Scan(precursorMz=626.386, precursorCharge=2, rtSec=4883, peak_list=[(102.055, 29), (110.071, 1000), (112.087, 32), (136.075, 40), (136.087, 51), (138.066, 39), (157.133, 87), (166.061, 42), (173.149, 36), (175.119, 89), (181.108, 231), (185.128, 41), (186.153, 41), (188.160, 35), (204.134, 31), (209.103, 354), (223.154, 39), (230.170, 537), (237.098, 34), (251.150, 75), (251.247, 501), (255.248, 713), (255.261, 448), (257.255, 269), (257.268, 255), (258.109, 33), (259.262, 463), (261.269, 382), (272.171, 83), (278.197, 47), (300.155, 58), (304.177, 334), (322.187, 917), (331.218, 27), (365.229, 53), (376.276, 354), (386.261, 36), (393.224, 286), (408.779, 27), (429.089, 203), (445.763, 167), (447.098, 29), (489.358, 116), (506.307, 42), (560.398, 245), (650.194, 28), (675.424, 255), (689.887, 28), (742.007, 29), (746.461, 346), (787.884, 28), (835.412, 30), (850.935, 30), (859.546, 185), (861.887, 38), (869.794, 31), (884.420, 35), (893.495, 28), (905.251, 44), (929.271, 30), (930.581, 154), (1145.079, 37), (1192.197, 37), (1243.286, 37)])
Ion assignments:
376.276,y1 +K(tmt)
489.358,y2 +L
560.398,y3 +A
675.424,y4 +D
746.461,y5 +A
859.546,y6 +L
930.581,y7 +A
185.128,b2 +AL
322.187,b3 +H
393.224,b4 +A
506.307,b5 +L
304.177,b3-H2O
157.133,a2
365.229,a4
181.108,HA-CO internal
209.103,HA internal
223.154,LH-CO internal
251.150,LH internal
258.109,ADA internal
300.155,LAD internal
110.071,imm H
230.170,intact tag
Suggested sequence: ALHALADALK(tmt) (confidence 99%)
Modifications: a TMT 6/10/11-plex tag on K10 | Explained intensity: 55% | Cleavages seen: 8 of 9 | Protein's organism: Cyprinodon variegatus | Order not shown by the fragments: A1-L2

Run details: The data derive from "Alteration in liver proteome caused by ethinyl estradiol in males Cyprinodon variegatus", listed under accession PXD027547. Organism(s): Cyprinodon variegatus. Recorded for this sample: run type: fraction series; material: liver; sex: male; TMT mix: 5 ethinyl estradiol 100 ng/L pools and 5 solvent control (DMSO) pools; time: 7 days exposure. Protein digestion was performed with trypsin. Recorded on LTQ Orbitrap Elite.